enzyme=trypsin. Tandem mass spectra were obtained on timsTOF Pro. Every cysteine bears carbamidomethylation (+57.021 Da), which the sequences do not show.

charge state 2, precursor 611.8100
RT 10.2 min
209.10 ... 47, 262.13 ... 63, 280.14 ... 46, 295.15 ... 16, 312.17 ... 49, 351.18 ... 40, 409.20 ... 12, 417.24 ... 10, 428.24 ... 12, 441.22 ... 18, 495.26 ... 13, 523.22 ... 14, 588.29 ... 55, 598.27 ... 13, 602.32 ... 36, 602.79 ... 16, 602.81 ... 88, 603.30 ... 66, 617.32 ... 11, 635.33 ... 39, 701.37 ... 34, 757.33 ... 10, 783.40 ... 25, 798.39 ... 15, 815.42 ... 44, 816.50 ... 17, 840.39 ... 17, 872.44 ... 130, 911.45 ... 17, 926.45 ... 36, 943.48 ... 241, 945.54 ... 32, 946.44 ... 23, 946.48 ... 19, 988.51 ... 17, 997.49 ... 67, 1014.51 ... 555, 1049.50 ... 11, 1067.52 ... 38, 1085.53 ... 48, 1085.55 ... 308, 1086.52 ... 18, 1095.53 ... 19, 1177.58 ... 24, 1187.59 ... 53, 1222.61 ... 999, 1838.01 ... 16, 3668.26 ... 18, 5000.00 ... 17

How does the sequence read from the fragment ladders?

The precursor appears at m/z 611.8100 with charge 2+; its neutral mass is 1221.605 Da.

Start at 19.018 (water plus a proton) and follow the y series from the C-terminus:
y2 312.17: +293.15 = a gap consistent with H + R
y3 441.22: +129.05 = E
y4 588.29: +147.07 = F
y5 701.37: +113.08 = L/I
y6 815.42: +114.05 = N
y7 872.44: +57.02 = G
y8 943.48: +71.04 = A
y9 1014.51: +71.03 = A
y10 1085.55: +71.04 = A
Going from the last y ion to the whole peptide (MH+): 137.06 = H

The b series goes from the N-terminus, and its starting value is a proton (1.007):
b2 209.10: +208.09 = a gap consistent with A + H
b3 280.14: +71.04 = A
b4 351.18: +71.04 = A
b? 635.33: +284.15 = a gap consistent with Q + R
b? 911.45: +276.12 = a gap consistent with E + F
Between the last b ion and the whole peptide (MH+ - H2O): 293.15 = a gap consistent with H + R

The steps fix HAAAGNLFE(293.15 Da), where a mass stands for residues that they leave open. L = Leu or Ile.

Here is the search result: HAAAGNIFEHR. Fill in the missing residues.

The gap of 293.15 is HR, calculated 293.160.
The whole peptide comes to 1221.600 Da, against 1221.605 measured.

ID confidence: 99%
Peak annotations: p at 1222.61, y9 at 1014.51, y10 at 1085.55, y8 at 943.48, y7 at 872.44, p-H2O^2 at 602.81, y9-NH3 at 997.49, p-NH3^2 at 603.30, b3-H2O at 262.13, y4 at 588.29, y2 at 312.17, b2 at 209.10, b3 at 280.14, y6 at 815.42, b4 at 351.18, b7 at 635.33, y8-NH3 at 926.45, y5 at 701.37, y3 at 441.22, b9 at 911.45, y2-NH3 at 295.15, y6-NH3 at 798.39, b7-H2O at 617.32